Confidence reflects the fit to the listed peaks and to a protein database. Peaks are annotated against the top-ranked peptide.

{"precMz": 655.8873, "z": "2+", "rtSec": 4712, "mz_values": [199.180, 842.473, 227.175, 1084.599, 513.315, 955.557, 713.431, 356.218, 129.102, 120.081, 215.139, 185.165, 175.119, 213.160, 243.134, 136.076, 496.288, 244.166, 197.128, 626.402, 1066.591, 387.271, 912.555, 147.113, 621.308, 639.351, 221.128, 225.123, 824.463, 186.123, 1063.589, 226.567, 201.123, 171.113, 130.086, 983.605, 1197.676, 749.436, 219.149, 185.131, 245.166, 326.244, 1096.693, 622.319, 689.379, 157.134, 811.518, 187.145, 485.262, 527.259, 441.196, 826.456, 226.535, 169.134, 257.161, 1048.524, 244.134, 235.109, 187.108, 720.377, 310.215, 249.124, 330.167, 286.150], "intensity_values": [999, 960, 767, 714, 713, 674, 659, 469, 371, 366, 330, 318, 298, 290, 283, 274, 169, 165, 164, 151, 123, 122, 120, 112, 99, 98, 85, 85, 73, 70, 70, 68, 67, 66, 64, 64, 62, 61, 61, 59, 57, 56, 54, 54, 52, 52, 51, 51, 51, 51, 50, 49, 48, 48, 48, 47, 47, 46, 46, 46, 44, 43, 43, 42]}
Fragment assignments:
| m/z | ion |
|---|---|
| 175.119 | y1 |
| 199.180 | a2 |
| 201.123 | internal-SL |
| 215.139 | internal-LE-CO |
| 225.123 | internal-LE-H2O |
| 227.175 | b2 |
| 243.134 | internal-LE |
| 286.150 | y2-NH3 |
| 330.167 | internal-IES |
| 356.218 | b3 |
| 485.262 | internal-LEIE |
| 496.288 | y4-NH3 |
| 513.315 | y4 |
| 626.402 | y5 |
| 713.431 | y6 |
| 824.463 | y7-H2O |
| 842.473 | y7 |
| 955.557 | y8 |
| 1066.591 | y9-H2O |
| 1084.599 | y9 |
| 1197.676 | y10 |
Likeliest peptide: LLEIESLPLQR
Reliability: 99%
Monoisotopic mass: 1309.7606 Da | Mass error: -0.4 ppm | Explained intensity: 65% | Bond coverage: 8 of 10 | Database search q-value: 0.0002 | Source protein: Flagellar hook-associated protein 2 (Ferpe_0199, H9UA07) | Taxon: Fervidobacterium pennivorans | Neutral mass: 1309.760 Da

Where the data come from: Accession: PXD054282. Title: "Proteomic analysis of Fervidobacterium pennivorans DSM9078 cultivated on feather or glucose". Derived from Fervidobacterium pennivorans DSM 9078. Sample details: strain: DSM 9078; genome: CP003260. The proteins underwent trypsin digestion. The mass spectrometer was Orbitrap Exploris 480.